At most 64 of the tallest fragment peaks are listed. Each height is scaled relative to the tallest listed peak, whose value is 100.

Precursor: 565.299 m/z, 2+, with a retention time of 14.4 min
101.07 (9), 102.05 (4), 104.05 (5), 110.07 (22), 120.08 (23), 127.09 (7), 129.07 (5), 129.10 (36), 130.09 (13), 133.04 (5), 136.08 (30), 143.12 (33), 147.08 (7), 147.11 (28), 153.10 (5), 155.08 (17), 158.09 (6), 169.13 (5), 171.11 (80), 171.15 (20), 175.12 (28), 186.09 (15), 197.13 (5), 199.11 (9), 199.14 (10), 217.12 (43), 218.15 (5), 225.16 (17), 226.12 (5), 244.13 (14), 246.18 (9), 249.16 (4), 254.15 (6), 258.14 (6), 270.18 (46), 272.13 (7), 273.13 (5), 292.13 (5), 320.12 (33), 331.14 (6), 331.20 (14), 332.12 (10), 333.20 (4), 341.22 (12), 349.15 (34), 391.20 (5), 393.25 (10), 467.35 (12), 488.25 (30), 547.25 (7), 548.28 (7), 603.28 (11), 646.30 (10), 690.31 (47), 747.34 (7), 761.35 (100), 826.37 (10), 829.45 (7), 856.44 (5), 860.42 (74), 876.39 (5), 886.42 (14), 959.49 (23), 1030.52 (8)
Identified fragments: 175.12 [y1], 488.25 [y4], 603.28 [y5], 690.31 [y6], 761.35 [y7], 860.42 [y8], 959.49 [y9], 1030.52 [y10], 171.11 [b2], 270.18 [b3], 158.09 [y1-17], 153.10 [b2-18], 143.12 [a2], 171.15 [int. VV-28], 186.09 [int. NA], 199.14 [int. VV], 258.14 [int. VAS], 341.22 [int. AVVA], 101.07 [imm Q]
Best match: VAVVASDQNAR (99%)
Chemical formula: C46H80N16O17
Theoretical neutral mass: 1128.5887 Da
Explained intensity: 51%
Bond coverage: 8 of 10
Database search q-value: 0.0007
Order not shown by the fragments: Q8-A10

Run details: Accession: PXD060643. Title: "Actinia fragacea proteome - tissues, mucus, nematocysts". The sample was prepared from Actinia fragacea. Experimental condition: extract: SDT buffer protein extract, trypsin digest. Peptides were generated by digestion with trypsin. MS/MS on Q Exactive HF, fragmentation by HCD.